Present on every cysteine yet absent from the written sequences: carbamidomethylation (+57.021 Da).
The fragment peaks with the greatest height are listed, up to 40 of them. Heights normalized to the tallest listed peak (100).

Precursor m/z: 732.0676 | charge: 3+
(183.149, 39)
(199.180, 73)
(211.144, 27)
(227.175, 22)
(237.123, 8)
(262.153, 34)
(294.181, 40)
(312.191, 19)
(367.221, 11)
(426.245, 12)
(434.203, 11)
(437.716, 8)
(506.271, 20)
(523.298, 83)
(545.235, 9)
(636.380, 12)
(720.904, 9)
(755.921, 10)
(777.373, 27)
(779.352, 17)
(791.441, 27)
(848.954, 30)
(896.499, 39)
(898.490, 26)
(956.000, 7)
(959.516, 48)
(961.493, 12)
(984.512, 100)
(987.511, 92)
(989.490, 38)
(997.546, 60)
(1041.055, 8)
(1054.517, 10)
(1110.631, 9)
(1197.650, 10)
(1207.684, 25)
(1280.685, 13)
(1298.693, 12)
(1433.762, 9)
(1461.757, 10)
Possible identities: none found

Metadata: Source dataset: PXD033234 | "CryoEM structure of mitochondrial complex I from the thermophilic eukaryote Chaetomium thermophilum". The biological source of the sample is Thermochaetoides thermophila. Sample details: material: purified mitochondrial complex I. The protease used was trypsin. Acquired on Orbitrap Fusion Lumos with HCD.